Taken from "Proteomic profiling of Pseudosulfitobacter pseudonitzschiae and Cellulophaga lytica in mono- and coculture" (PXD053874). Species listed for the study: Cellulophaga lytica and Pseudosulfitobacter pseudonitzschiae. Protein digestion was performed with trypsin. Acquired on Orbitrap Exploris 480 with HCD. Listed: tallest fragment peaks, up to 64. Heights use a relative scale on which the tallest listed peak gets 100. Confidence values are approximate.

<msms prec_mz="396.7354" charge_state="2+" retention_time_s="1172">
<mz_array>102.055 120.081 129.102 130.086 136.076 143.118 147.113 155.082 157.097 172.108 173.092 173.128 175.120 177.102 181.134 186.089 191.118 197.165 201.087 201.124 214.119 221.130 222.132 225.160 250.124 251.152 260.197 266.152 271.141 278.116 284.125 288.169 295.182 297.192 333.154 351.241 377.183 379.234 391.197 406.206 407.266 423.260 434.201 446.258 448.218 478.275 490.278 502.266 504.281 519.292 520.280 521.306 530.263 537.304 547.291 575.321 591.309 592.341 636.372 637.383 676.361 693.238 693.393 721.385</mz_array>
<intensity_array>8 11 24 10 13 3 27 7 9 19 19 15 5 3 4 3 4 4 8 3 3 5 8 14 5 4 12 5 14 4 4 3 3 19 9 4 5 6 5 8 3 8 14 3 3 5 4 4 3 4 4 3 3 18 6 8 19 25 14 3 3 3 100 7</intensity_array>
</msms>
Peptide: VGVNYLK (very strong, 99%)
Chemical formula: C37H61N9O10; Share of listed intensity explained: 48%; Protein match: ABC-1 domain-containing protein (Celly_3162, F0RE24); Residues: 25-31; Observed mass: 791.456 Da
Ion assignments:
693.393  y6+
147.113  y1+
129.102  a2+
537.304  y4+
636.372  y5+
271.141  int GVN
434.201  int GVNY
136.076  imm. Y
260.197  y2+
130.086  y1-NH3+
157.097  b2+
423.260  y3+
377.183  int VNY
391.197  int NYL
520.280  y4-NH3+
519.292  y4-H2O+
278.116  int NY
676.361  y6-NH3+
214.119  int VN